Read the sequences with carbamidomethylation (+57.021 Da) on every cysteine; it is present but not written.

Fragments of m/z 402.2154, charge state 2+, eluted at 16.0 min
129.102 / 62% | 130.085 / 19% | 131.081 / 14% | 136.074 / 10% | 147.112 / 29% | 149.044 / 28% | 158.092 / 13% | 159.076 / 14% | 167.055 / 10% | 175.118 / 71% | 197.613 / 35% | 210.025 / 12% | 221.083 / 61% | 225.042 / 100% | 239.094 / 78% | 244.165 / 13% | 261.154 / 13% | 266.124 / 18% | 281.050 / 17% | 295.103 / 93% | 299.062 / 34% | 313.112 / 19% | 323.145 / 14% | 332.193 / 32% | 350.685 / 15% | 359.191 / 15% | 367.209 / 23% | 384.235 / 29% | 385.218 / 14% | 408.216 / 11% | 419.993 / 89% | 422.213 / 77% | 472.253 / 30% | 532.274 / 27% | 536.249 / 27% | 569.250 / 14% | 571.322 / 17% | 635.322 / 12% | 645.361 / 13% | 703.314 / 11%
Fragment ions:
m/z 129.102: y1-H2O
m/z 130.085: y1-NH3
m/z 131.081: a2
m/z 147.112: y1
m/z 159.076: b2
m/z 244.165: a3
m/z 261.154: y3
m/z 332.193: y4
m/z 532.274: y6
m/z 645.361: y7
Likeliest peptide: SAIEAAGGK, 90%
Mods: none | Elemental formula: C33H58N10O13 | Theoretical neutral mass: 802.4185 Da | Mass error: -2.8 ppm | Intensity explained: 19% | Cleavages seen: 5 of 8 | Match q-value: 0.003 | Precursor neutral mass: 802.416 Da | Order not fixed by the main ion series: S1-A2, E4-A5

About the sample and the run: Proteins were proteolysed with trypsin. Spectra from LTQ Orbitrap Elite, fragmentation method HCD.